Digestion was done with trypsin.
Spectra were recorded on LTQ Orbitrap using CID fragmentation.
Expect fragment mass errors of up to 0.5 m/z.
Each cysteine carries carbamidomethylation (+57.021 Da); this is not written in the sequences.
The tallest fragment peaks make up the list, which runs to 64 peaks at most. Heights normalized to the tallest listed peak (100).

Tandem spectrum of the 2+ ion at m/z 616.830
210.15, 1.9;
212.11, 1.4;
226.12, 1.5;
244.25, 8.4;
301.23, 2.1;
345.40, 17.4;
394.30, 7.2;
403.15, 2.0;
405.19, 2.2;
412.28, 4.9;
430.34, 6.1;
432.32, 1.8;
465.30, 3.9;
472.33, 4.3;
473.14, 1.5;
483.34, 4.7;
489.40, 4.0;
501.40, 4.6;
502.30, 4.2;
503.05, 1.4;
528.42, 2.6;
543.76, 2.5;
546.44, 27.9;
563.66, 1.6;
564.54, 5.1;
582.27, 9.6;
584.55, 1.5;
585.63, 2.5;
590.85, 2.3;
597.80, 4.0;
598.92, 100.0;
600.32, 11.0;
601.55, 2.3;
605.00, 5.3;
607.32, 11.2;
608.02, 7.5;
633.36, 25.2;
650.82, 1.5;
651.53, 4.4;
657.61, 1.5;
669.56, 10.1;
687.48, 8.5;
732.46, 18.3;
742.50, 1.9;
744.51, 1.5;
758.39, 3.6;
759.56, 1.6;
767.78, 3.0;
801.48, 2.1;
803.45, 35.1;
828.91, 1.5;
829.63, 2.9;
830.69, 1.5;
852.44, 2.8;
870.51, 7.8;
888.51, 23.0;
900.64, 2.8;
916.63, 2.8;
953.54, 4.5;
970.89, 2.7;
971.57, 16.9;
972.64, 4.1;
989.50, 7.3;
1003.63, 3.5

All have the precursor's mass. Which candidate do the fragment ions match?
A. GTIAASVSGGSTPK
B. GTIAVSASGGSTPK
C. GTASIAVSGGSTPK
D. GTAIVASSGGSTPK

Candidate C: GTASIAVSGGSTPK. Match counts for b and y ions: 14 for A, 12 for B, 19 for C and 14 for D.

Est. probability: 0.99
What each peak is: 803.45 is y9; 546.44 is y6; 633.36 is y7; 888.51 is b11; 732.46 is y8; 345.40 is y3; 971.57 is b12-18; 600.32 is b7; 669.56 is b8-18; 582.27 is b7-18; 687.48 is b8; 244.25 is y2; 870.51 is b11-18; 608.02 is p-18^2; 989.50 is b12; 430.34 is b5; 412.28 is b5-18; 483.34 is b6-18; 501.40 is b6; 472.33 is y5-17; 972.64 is b12-18 M+1; 489.40 is y5; 1003.63 is y11; 916.63 is y10; 528.42 is y6-18; 801.48 is b10; 432.32 is y4; 744.51 is b9; 473.14 is y5-17 M+1